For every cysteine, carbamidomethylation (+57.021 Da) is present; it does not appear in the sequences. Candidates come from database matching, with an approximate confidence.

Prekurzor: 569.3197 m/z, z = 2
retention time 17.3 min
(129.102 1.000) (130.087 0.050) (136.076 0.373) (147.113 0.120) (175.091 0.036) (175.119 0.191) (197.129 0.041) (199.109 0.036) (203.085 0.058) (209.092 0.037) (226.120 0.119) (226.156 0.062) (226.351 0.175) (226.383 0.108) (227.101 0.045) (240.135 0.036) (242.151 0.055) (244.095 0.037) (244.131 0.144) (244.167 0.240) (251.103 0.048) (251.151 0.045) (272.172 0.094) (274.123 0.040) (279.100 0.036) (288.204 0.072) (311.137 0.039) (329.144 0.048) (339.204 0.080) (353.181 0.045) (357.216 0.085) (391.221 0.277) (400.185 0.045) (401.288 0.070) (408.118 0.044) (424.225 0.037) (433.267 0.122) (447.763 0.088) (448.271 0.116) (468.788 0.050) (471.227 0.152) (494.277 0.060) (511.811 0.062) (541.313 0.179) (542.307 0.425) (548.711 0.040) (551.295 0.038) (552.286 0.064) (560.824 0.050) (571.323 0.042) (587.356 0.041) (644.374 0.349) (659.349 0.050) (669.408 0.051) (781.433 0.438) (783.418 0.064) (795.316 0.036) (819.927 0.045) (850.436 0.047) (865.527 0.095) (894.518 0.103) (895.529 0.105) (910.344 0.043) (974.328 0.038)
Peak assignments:
| m/z | ion |
|---|---|
| 175.119 | y1 |
| 226.120 | b2-H2O |
| 227.101 | b2-NH3 |
| 244.095 | GAD internal |
| 244.131 | b2 |
| 288.204 | y2 |
| 339.204 | b3-H2O |
| 357.216 | b3 |
| 391.221 | y7++ |
| 401.288 | y3 |
| 447.763 | y8++ |
| 494.277 | b4 |
| 511.811 | y9++ |
| 551.295 | b5 |
| 587.356 | y5 |
| 644.374 | y6 |
| 781.433 | y7 |
| 894.518 | y8 |
| 895.529 | y8 isotope |
Proposed peptide: DKIHGADIIR, probability 90%
Mods: none
Elemental formula: C49H84N16O15
Calculated mass: 1136.6302 Da
Precursor error: -4.7 ppm
Share of listed intensity explained: 34%
Bonds covered: 8 of 9
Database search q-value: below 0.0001
Source protein: Synaptotagmin-like protein 2 (SYTL2, Q9HCH5)
Position in protein: 64-73
Neutral mass: 1136.625 Da

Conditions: Organism: Homo sapiens. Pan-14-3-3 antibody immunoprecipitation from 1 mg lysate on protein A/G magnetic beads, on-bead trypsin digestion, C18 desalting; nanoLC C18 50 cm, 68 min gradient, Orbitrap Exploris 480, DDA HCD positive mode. Experimental condition: strain: MCF7; material: cells; extract: pan-14-3-3 immunoprecipitation. Digestion was done with trypsin. Setup: Orbitrap Exploris 480, HCD.